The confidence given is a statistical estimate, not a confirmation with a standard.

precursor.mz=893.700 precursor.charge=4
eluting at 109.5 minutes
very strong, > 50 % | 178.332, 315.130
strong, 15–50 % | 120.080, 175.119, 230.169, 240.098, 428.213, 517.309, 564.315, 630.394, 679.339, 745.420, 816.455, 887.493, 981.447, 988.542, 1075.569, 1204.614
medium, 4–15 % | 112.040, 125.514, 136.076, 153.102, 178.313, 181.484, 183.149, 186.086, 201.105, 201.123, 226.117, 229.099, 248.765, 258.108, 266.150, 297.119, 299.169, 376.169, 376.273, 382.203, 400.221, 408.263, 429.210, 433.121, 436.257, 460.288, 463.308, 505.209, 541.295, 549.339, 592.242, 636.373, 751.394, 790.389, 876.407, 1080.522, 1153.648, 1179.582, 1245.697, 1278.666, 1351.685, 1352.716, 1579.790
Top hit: [Acetyl]-SQGILSPPAGLLSDDDVVVSPMFESTAADLGSVVR (90%)
Chemical formula: C155H251N39O55S
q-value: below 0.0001
Source protein: Kinesin-like protein KIF20A (KIF20A, O95235)
Organism: Homo sapiens
Measured neutral mass: 3570.771 Da
Identified fragments:
ion	m/z
b3	315.130
b4	428.213
b2-H2O	240.098
y6	630.394
y11	1075.569
y8	816.455
y7	745.420
y9	887.493
y1	175.119
imm(F)	120.080
y12	1204.614
y5	517.309
y10	988.542
y13	1351.685
y8-NH3^2	400.221
b3-H2O	297.119
internal PM	229.099
internal QG	186.086
internal PMFE	505.209
internal PPAGLL	549.339
internal PM-CO	201.105
internal PPAGL	436.257
y15	1579.790
b5	541.295
internal LS	201.123
b2	258.108
y4	460.288
internal PMFES	592.242
y15^2	790.389
internal PPA	266.150
internal SDDD	433.121
internal PMF	376.169
internal PAG	226.117
internal QGI	299.169

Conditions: Origin (species): Homo sapiens. The study tests whether reduced nicotinamide mononucleotide (NMNH) raises NAD+ and NADH more strongly than NMN and how it affects glycolysis, the TCA cycle and cell growth. Proteomics of human cultured cells treated with NMNH or control used TMT sixplex labelling, so each run holds a mix of conditions, apparently split into HPLC fractions. The sample: material: cultured cells. Proteins were digested with trypsin. Which instrument and fragmentation? Orbitrap Fusion Lumos and HCD.